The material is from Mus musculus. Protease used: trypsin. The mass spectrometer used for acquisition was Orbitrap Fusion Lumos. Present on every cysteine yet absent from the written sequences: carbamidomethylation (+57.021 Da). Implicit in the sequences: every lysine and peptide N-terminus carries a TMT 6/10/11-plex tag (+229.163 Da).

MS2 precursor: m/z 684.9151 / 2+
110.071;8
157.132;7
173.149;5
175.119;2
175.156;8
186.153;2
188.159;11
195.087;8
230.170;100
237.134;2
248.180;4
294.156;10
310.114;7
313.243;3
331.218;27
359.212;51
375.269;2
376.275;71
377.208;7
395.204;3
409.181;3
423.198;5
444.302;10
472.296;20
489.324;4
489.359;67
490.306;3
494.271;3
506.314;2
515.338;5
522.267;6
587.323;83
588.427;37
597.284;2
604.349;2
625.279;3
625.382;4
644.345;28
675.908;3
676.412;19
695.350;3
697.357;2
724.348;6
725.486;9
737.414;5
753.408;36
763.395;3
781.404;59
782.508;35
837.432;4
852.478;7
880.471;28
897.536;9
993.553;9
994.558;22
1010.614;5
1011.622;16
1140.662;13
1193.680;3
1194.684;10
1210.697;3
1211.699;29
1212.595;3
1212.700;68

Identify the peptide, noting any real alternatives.
ELDGHVLK - near certain

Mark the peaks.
{"y1": 376.28, "y2": 489.36, "y3": 588.43, "y4": 725.49, "y5": 782.51, "y6": 897.54, "y7": 1010.61, "b1": 359.21, "b2": 472.30, "b3": 587.32, "b4": 644.35, "b5": 781.40, "b6": 880.47, "b7": 993.55, "b5-H2O": 763.40, "a1": 331.22, "a2": 444.30, "a5": 753.41, "a6": 852.48, "precursor-H2O^2": 675.91, "internal GH": 195.09, "internal HV": 237.13, "internal GHV": 294.16, "internal DGH": 310.11, "internal DGHV": 409.18, "internal LDGH": 423.20, "imm H": 110.07, "intact tag": 230.17}

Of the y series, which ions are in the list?
y1, y2, y3, y4, y5, y6 and y7.

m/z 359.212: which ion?
That's b1 at m/z 359.212, in other words the first residue (E), charge 1+.

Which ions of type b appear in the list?
b1, b2, b3, b4, b5, b6 and b7.

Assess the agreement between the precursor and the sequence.
Theoretical m/z = 684.9162, thus error = -1.6 ppm.